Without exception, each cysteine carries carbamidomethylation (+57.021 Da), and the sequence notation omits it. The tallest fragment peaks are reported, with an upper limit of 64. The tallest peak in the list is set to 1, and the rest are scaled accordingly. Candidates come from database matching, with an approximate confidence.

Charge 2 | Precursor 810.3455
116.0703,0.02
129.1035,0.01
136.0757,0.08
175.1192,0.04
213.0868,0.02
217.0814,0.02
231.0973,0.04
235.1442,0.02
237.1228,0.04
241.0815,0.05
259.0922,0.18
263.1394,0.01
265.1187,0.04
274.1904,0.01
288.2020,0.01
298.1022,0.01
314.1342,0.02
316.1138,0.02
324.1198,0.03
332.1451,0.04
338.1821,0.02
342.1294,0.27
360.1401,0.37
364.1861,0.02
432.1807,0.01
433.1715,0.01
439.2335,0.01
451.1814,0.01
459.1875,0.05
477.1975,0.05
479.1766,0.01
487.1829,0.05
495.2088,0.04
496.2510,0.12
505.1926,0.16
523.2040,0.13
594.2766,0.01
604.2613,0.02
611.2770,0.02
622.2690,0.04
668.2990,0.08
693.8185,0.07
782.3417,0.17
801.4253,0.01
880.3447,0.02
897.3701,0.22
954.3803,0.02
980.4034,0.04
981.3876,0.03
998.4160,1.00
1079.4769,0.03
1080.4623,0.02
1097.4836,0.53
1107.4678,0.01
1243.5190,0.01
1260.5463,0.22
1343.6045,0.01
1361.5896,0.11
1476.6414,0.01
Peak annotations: 175.1192 -> y1; 338.1821 -> y2; 439.2335 -> y3; 496.2510 -> y4; 611.2770 -> y5; 668.2990 -> y6; 782.3417 -> y7; 897.3701 -> y8; 998.4160 -> y9; 1097.4836 -> y10; 1260.5463 -> y11; 1361.5896 -> y12; 259.0922 -> b2; 360.1401 -> b3; 523.2040 -> b4; 622.2690 -> b5; 880.3447 -> y8-NH3; 980.4034 -> y9-H2O; 981.3876 -> y9-NH3; 1079.4769 -> y10-H2O; 1080.4623 -> y10-NH3; 1243.5190 -> y11-NH3; 241.0815 -> b2-H2O; 342.1294 -> b3-H2O; 505.1926 -> b4-H2O; 604.2613 -> b5-H2O; 116.0703 -> a1; 231.0973 -> a2; 332.1451 -> a3; 495.2088 -> a4; 594.2766 -> a5; 217.0814 -> internal DT; 235.1442 -> internal YV-CO; 237.1228 -> internal TY-CO; 263.1394 -> internal YV; 265.1187 -> internal TY; 364.1861 -> internal TYV; 136.0757 -> imm(Y)
Proposed sequence: (ac)-TDTYVTDNGDGTYR
Confidence: 0.99
Chemical formula: C67H98N18O29; Precursor error: +1.1 ppm; Matched intensity: 90%; Protein match: Filamin-C (FLNC, Q14315); Organism: Homo sapiens; Stretches of unproven order: T1-D2

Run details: Source organism: Homo sapiens. Enzymatic digestion was performed using trypsin. Fragmentation mode: HCD.